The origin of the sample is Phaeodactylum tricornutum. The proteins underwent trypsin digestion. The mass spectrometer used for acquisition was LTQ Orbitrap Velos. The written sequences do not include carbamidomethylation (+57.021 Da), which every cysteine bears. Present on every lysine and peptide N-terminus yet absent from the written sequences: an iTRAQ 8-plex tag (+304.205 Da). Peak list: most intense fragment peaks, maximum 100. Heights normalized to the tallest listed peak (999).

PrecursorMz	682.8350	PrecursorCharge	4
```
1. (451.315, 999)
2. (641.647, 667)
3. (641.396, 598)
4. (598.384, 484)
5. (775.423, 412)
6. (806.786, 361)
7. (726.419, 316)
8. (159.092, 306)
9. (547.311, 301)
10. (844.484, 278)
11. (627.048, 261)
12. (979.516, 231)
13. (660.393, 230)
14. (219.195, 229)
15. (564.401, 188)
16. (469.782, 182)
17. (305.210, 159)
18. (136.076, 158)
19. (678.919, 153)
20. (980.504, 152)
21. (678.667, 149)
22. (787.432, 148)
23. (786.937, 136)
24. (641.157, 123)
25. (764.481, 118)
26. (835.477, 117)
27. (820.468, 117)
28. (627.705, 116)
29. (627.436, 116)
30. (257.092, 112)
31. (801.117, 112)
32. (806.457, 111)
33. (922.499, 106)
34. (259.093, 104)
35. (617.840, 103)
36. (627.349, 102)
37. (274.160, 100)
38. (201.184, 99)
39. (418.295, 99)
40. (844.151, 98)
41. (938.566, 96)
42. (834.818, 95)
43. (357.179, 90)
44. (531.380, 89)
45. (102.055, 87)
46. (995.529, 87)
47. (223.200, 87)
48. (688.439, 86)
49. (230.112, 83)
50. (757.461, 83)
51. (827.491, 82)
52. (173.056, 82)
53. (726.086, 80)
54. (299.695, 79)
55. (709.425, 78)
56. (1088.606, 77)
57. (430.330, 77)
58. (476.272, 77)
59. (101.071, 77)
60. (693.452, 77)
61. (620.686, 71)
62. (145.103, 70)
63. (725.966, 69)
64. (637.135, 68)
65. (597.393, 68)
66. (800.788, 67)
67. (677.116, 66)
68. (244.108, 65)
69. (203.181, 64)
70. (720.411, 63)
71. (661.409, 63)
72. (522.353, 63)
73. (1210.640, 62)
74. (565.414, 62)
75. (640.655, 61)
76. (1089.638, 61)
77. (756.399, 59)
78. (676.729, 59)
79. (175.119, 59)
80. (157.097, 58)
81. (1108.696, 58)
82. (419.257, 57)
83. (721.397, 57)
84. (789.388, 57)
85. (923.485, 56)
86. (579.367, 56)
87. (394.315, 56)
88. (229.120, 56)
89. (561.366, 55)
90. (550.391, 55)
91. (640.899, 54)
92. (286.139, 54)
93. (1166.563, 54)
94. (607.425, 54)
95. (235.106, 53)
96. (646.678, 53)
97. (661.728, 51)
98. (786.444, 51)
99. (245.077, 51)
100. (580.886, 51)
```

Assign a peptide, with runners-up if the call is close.
1. NGAIDFGWDTFDEETQFK	99%

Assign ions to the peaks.
101.071 -> Imm-Q, 102.055 -> Imm-E, 159.092 -> Imm-W, 299.695 -> y2^2+, 305.210 -> tag ion, 419.257 -> b1, 451.315 -> y1, 476.272 -> b2, 547.311 -> b3, 598.384 -> y2, 660.393 -> b4, 709.425 -> y3-17, 775.423 -> b5, 827.491 -> y4, 922.499 -> b6, 979.516 -> b7